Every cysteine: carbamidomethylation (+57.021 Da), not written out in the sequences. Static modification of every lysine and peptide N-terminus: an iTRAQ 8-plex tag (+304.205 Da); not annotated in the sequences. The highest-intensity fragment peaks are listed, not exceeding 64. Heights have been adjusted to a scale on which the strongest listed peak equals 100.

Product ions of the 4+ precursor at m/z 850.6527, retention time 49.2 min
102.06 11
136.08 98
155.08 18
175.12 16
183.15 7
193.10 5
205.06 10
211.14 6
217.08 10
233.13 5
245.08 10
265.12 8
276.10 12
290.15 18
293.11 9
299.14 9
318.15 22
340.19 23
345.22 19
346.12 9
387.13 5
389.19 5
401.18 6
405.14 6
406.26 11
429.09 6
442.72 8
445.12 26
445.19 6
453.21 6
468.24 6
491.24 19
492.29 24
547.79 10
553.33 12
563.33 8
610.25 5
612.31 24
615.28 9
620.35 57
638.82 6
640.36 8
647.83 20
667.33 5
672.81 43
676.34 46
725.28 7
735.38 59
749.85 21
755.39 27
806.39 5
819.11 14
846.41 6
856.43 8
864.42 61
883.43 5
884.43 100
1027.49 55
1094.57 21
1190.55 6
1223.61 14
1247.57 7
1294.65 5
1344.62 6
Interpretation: TFSDEPLEAGM(ox)IVTDEPGYYEDGAFGIR
Match probability: 99%
Also possible: none in contention
Modified residues: oxidation on M11; Chemical formula: C144[13C]7H223N34[15N]O52S; Theoretical neutral mass: 3398.5807 Da; Explained intensity: 76%; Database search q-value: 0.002; Protein match: Xaa-Pro aminopeptidase 1 (Xpnpep1, O54975); Measured neutral mass: 3398.582 Da; Residues whose order the peaks leave open: P6-L7, G10-E16, G26-I27
Fragment matches:
m/z 102.06: Imm-E
m/z 136.08: Imm-Y
m/z 155.08: PG internal
m/z 175.12: y1
m/z 183.15: PL-CO internal
m/z 205.06: GM(ox) internal
m/z 211.14: PL internal
m/z 217.08: TD internal
m/z 245.08: DE internal
m/z 265.12: YE-CO internal
m/z 276.10: AGM(ox) internal
m/z 293.11: YE internal
m/z 318.15: GM(ox)I internal
m/z 340.19: EPL internal
m/z 345.22: y3
m/z 346.12: TDE internal
m/z 389.19: AGM(ox)I internal
m/z 405.14: EAGM(ox) internal
m/z 406.26: b1
m/z 445.19: VTDE internal
m/z 468.24: PLEAG internal
m/z 492.29: y4
m/z 553.33: b2
m/z 563.33: y5
m/z 610.25: PGYYE internal
m/z 615.28: y11-H2O^2
m/z 620.35: y6
m/z 640.36: b3
m/z 672.81: y12^2
m/z 725.28: PGYYED internal
m/z 735.38: y7
m/z 755.39: b4
m/z 856.43: a5
m/z 864.42: y8
m/z 884.43: b5
m/z 1027.49: y9
m/z 1094.57: b7
m/z 1190.55: y10
m/z 1223.61: b8
m/z 1247.57: y11
m/z 1294.65: b9
m/z 1344.62: y12

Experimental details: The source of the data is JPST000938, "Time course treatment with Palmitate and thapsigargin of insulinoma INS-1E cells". The sample derives from Rattus rattus. Conditions of this sample: material: INS-1E insulinoma cells; strain: INS-1E. Peptides were generated by digestion with trypsin. Fragmentation was carried out by HCD, with LTQ Orbitrap Velos as the instrument.